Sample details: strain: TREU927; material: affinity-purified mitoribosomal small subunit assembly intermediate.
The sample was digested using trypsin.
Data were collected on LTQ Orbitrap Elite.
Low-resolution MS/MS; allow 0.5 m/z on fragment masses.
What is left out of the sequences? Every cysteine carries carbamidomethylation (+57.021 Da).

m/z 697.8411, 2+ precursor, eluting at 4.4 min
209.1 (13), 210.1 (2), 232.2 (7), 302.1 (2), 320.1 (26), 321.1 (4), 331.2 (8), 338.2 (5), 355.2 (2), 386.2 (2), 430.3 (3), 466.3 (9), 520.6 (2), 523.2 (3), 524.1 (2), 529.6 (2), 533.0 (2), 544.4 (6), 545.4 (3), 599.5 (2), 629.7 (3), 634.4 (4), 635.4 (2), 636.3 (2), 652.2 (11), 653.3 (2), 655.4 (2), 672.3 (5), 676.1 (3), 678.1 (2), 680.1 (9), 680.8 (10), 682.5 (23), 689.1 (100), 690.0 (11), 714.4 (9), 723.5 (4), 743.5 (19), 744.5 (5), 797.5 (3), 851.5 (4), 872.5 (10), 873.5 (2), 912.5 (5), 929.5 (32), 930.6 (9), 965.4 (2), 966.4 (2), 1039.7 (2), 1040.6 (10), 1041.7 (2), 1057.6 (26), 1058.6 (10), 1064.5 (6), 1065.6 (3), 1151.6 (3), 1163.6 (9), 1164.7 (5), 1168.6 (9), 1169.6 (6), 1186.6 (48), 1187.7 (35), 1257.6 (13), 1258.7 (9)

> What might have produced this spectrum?
HAEQGEAQNVVGR
Chance of being right: 99%

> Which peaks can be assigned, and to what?
689.1 -> parent-H2O++; 1186.6 -> y11; 1187.7 -> y11 iso1; 929.5 -> y9; 1057.6 -> y10; 320.1 -> b3-H2O; 743.5 -> y7; 1257.6 -> y12; 209.1 -> b2; 652.2 -> b6; 1058.6 -> y10 iso1; 1040.6 -> y10-NH3; 872.5 -> y8; 930.6 -> y9 iso1; 466.3 -> b4; 1163.6 -> b11; 1258.7 -> y12 iso1; 1168.6 -> y11-H2O; 331.2 -> y3; 232.2 -> y2; 1064.5 -> b10; 544.4 -> y5; 744.5 -> y7 iso1; 672.3 -> y6; 338.2 -> b3; 912.5 -> y9-NH3; 1164.7 -> b11 iso1; 634.4 -> b6-H2O; 851.5 -> b8; 723.5 -> b7; 523.2 -> b5; 1065.6 -> b10 iso1; 430.3 -> y4; 545.4 -> y5 iso1; 1039.7 -> y10-H2O; 653.3 -> b6 iso1; 965.4 -> b9; 1041.7 -> y10-NH3 iso1; 873.5 -> y8 iso1

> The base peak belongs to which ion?
m/z 689.1 is labelled parent-H2O++, which refers to the whole peptide after loss of water.